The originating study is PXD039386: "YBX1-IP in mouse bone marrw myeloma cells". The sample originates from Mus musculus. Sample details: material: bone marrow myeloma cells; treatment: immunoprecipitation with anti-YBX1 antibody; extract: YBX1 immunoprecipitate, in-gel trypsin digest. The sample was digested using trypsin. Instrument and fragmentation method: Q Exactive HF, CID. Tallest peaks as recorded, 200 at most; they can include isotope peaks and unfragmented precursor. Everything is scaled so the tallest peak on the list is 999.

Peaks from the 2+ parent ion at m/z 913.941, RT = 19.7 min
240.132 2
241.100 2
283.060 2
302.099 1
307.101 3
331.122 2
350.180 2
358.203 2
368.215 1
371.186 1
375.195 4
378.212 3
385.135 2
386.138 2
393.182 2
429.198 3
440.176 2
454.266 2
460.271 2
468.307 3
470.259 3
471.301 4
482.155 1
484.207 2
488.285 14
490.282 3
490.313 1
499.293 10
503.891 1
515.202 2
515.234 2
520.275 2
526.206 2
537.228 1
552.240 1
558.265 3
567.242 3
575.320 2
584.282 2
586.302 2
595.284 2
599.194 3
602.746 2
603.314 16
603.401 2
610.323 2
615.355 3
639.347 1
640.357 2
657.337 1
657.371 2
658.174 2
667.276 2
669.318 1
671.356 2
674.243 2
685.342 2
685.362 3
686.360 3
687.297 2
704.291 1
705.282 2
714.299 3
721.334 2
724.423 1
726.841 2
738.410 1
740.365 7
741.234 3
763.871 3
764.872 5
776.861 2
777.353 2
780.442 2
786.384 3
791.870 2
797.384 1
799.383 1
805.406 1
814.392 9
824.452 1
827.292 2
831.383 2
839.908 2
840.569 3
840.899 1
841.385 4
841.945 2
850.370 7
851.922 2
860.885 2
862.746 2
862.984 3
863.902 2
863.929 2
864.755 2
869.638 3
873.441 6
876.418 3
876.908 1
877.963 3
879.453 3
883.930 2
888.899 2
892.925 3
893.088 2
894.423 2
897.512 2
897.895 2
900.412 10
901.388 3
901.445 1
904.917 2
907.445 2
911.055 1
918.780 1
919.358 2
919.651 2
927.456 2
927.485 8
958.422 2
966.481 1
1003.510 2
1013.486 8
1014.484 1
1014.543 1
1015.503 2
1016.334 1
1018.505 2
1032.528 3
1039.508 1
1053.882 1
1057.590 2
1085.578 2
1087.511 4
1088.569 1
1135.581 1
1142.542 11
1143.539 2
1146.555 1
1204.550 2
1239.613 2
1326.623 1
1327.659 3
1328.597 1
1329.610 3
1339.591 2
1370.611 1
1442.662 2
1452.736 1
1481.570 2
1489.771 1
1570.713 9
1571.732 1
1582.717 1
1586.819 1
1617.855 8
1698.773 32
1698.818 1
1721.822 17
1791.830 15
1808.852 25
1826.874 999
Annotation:
375.195 y(3)
488.285 y(4)
499.293 b(4)
603.314 y(5)
685.362 b(5)
721.334 y(11)++
726.841 b(11)++
740.365 y(6)
776.861 y(12)-H2O++
777.353 y(12)-NH3++
797.384 b(6)-NH3
814.392 b(6)
840.899 y(13)-H2O++
841.385 y(13)-NH3++
900.412 y(7)
927.485 b(7)
1013.486 y(8)
1014.484 y(8) 13C
1087.511 b(8)
1142.542 y(9)
1143.539 y(9) 13C
1328.597 y(10)
1339.591 b(10)
1570.713 y(12)
1698.773 y(13)
1826.874 precursor
Sequences that fit:
- KQELE[Carbamidomethyl]EIC[Carbamidomethyl]HDLEAR (confidence 0.30)